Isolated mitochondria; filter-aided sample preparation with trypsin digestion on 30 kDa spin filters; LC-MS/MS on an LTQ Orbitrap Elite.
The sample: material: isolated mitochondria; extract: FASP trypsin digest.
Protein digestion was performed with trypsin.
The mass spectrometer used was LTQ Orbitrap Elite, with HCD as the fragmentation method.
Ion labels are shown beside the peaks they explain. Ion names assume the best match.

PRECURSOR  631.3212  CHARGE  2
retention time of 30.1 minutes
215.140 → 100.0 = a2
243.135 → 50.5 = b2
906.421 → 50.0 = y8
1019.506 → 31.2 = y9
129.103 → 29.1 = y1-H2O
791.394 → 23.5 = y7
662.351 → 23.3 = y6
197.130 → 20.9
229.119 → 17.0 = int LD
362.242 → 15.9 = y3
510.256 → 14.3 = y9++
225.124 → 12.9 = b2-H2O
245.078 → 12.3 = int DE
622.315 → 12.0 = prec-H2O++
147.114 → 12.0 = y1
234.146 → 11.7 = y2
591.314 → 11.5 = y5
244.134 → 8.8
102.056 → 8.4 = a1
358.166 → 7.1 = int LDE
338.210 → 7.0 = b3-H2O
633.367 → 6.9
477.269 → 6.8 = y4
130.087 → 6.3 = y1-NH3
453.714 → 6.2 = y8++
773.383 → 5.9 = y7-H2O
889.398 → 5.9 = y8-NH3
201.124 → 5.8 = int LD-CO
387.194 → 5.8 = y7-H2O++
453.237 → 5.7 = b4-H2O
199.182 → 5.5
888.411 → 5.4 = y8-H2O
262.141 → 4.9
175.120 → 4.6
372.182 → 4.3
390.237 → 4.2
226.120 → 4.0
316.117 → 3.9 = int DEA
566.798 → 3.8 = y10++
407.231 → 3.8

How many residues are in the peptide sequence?
It has 11 residues.

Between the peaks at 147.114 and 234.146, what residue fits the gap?
gap=87.032; residue=serine (S); residue mass=87.032

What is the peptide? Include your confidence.
1) ELLDEANDKSK (99%)